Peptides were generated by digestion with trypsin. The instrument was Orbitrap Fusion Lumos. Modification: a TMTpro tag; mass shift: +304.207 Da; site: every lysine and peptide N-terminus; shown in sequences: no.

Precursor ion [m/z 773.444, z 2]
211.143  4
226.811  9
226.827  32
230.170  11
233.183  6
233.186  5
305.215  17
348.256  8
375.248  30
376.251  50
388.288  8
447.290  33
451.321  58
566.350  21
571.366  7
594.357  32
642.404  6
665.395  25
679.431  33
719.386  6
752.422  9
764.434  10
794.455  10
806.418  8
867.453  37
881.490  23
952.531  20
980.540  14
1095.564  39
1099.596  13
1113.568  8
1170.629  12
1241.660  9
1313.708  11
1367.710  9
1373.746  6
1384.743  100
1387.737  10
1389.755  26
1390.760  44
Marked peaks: 451.321 = y1 +K | 566.350 = y2 +D | 679.431 = y3 +L | 794.455 = y4 +D | 881.490 = y5 +S | 952.531 = y6 +A | 1099.596 = y7 +F | 1170.629 = y8 +A | 376.251 = b1 +A | 447.290 = b2 +A | 594.357 = b3 +F | 665.395 = b4 +A | 752.422 = b5 +S | 867.453 = b6 +D | 980.540 = b7 +L | 1095.564 = b8 +D | 348.256 = a1 | 764.434 = precursor-18(2+) | 305.215 = whole tag
Matches:
* AAFASDLDK, 0.99
Modifications: only the fixed ones
Calculated monoisotopic mass: 1544.8696 Da
Share of listed intensity explained: 57%
Bond coverage: 8 of 8
Source protein: ATP synthase subunit alpha (atpA, Q6MGM5)
Position in protein: 398-406
Peptide ends: one end was not made by the enzyme
Residues the ladder does not order: none